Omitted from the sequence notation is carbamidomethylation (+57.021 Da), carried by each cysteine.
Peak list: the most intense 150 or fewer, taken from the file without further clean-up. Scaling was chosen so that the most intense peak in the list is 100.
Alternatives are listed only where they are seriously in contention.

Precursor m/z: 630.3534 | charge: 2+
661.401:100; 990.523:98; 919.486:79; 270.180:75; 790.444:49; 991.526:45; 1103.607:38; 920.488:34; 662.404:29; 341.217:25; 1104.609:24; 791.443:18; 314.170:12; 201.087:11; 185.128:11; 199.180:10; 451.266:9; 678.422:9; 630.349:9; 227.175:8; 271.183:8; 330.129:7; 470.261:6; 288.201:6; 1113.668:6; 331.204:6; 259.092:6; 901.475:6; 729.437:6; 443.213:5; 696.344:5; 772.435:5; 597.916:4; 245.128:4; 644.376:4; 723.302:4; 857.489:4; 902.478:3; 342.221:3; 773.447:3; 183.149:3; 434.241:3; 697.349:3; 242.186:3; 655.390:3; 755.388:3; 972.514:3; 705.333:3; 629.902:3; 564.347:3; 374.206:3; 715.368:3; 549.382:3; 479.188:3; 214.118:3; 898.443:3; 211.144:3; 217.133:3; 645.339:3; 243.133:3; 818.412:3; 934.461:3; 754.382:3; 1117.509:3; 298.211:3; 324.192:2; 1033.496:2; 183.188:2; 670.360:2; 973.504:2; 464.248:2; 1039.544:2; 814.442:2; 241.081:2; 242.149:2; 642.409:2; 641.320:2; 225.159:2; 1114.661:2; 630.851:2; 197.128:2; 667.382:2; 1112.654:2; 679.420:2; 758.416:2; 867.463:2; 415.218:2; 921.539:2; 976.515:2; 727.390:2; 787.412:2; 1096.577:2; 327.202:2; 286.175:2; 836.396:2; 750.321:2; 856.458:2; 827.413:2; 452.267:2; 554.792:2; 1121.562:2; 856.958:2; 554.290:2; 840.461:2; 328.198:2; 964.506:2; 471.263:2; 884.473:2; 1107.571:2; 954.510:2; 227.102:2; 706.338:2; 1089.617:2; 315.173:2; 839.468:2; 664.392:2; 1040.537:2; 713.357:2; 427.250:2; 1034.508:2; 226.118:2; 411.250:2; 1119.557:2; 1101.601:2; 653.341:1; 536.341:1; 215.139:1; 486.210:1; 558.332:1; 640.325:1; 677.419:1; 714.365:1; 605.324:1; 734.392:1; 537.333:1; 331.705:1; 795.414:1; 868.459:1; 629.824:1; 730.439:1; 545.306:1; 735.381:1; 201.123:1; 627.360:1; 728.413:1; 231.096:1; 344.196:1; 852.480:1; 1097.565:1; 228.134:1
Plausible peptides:
1. [+43.0058]-ILAEEPIYIR (0.99)
Share of listed intensity explained: 76% | Source protein: NACHT, LRR and PYD domains-containing protein 2 (NLRP2, Q9NX02) | Taxon: Homo sapiens | Neutral mass: 1258.692 Da
Marked peaks: 183.149: PI-CO internal, 185.128: LA internal, 201.087: AE internal, 211.144: PI internal, 227.102: EP internal, 231.096: EE-CO internal, 241.081: EE-H2O internal, 242.186: a2+, 259.092: EE internal, 270.180: b2+, 271.183: b2+ M+1, 288.201: y2+, 314.170: LAE internal, 315.173: LAE internal M+1, 330.129: AEE internal, 331.204: y5++, 331.705: y5++ M+1, 341.217: b3+, 342.221: b3+ M+1, 374.206: PIY internal, 434.241: y3-NH3+, 443.213: LAEE internal, 451.266: y3+, 452.267: y3+ M+1, 470.261: b4+, 471.263: b4+ M+1, 564.347: y4+, 630.349: precursor++, 630.851: precursor++ M+1, 644.376: y5-NH3+, 661.401: y5+, 662.404: y5+ M+1, 772.435: y6-H2O+, 790.444: y6+, 791.443: y6+ M+1, 901.475: y7-H2O+, 902.478: y7-H2O+ M+1, 919.486: y7+, 920.488: y7+ M+1, 973.504: y8-NH3+, 990.523: y8+, 991.526: y8+ M+1, 1103.607: y9+, 1104.609: y9+ M+1

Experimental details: Material from Homo sapiens was analysed. Conditions of this sample: strain: BT-474; material: cultured breast cancer cells; extract: full proteome, hydrophilic strong anion exchange fractionation; fraction: 13. Proteolysis: trypsin. Method used for fragmentation: HCD.